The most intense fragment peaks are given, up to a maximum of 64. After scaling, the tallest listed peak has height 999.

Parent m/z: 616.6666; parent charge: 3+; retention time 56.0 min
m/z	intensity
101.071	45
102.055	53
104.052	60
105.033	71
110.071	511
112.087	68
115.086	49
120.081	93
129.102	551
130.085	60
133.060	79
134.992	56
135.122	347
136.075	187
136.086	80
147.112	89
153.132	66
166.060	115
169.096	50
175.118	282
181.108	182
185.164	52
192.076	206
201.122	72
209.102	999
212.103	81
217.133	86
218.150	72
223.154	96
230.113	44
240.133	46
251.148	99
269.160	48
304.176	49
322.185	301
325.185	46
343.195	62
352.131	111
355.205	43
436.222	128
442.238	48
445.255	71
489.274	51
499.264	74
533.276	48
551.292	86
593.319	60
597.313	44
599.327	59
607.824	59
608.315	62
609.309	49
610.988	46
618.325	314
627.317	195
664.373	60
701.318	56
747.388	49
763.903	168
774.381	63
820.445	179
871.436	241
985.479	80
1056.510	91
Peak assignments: 209.10 b2, 129.10 y1-H2O, 110.07 imm(H), 322.19 b3, 871.44 y9, 627.32 y7, 181.11 a2, 820.45 y17++, 763.90 y16++, 436.22 y9++, 251.15 int HL, 223.15 int HL-CO, 120.08 imm(F), 1056.51 y11, 147.11 y1, 551.29 b6, 212.10 int NP, 985.48 y10, 201.12 y2-NH3, 218.15 y2, 774.38 y8, 343.20 int LGTA, 130.09 y1-NH3, 664.37 b7, 489.27 b10++, 304.18 b3-H2O, 609.31 y7-H2O, 747.39 b16++, 533.28 b6-H2O, 442.24 y4, 610.99 parent-NH3+++, 230.11 int GTA, 355.21 y3
Candidate sequences: {"AHLGTALKANPFGGASHAK": 0.99}
Molecular formula: C82H130N26O23 | Calculated mass: 1846.9802 Da | Precursor mass error: -1.2 ppm | Explained intensity: 62% | Backbone bonds with an ion: 13 of 18 | Precursor neutral mass: 1846.978 Da | Residues whose order the peaks leave open: A1-H2, G4-A6, G13-A15

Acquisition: Source organism: Homo sapiens. Peptides were generated by digestion with trypsin. Fragmentation mode: HCD.